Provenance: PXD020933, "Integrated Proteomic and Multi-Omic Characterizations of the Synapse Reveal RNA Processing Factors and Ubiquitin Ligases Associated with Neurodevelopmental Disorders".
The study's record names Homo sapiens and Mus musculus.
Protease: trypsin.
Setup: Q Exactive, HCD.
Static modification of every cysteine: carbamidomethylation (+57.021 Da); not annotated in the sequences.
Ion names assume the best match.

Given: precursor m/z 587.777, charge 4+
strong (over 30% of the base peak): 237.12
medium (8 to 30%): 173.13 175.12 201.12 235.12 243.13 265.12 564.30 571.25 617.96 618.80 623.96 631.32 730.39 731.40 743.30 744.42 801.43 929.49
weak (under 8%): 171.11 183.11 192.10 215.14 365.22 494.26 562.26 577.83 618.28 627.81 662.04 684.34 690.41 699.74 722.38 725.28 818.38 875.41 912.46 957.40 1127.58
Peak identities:
y3 +FAK 365.22
y3^2 183.11
y4 +E 494.26
y5 +H 631.32
y6 +V 730.39
y7 +A 801.43
y8 +Q 929.49
y10 +PT 1127.58
y10^2 564.30
y14^2 818.38
y16^3 +PH 623.96
b2 +TY 265.12
y2-NH3 201.12
y8-NH3 912.46
a2 237.12
int(AV) 171.11
int(PH) 235.12
int(PHTYED) 743.30
Putative peptide: TYVDPHTYEDPTQAVHEFAK - 99%
Mods: none
Elemental formula: C106H150N26O35
Explained intensity: 64%
Bond coverage: 10 of 19
Precursor neutral mass: 2347.079 Da